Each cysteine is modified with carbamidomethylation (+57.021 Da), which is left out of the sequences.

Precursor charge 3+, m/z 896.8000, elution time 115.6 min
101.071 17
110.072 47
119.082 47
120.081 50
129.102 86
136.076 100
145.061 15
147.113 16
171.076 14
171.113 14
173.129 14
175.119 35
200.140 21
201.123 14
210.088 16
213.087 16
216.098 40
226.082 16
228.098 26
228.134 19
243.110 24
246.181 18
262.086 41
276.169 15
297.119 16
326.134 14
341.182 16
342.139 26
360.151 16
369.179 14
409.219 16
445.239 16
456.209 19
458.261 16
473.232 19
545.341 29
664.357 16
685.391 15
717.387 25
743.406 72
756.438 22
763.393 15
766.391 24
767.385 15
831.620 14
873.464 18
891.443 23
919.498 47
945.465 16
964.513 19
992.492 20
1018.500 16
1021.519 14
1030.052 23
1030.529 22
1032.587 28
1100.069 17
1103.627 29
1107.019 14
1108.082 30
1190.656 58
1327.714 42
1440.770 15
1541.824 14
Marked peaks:
147.113  y1+
246.181  y2+
458.261  y4+
685.391  y6+
756.438  y7+
919.498  y8+
1032.587  y9+
1103.627  y10+
1190.656  y11+
1327.714  y12+
664.357  y12++
1440.770  y13+
1541.824  y14+
873.464  y16++
1030.052  y19++
1108.082  y21++
145.061  b2+
360.151  b4+
473.232  b5+
129.102  y1-H2O+
964.513  y18-NH3++
1021.519  y19-NH3++
228.098  b3-H2O+
342.139  b4-H2O+
456.209  b5-NH3+
445.239  a5+
171.113  int. LG
200.140  int. NL-CO
213.087  int. PD
216.098  int. TN
228.134  int. NL
243.110  int. NQ
409.219  int. LHSA
101.071  Imm-Q
110.072  Imm-H
120.081  Imm-F
136.076  Imm-Y
Match: GSTNLGVNQAGFTLHSAIYAARPDVK with an M+1 precursor (confidence 85%)
Elemental formula: C118H187N35O37
Monoisotopic mass: 2686.3827 Da
Bond coverage: 17 of 25

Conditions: The analysed material came from Homo sapiens. Sample details: material: peripheral blood mononuclear cells; treatment: inflammatory stimulation; extract: nuclear proteins; method: Q Exactive LC-MS/MS. Enzyme: trypsin. Fragmentation type: HCD.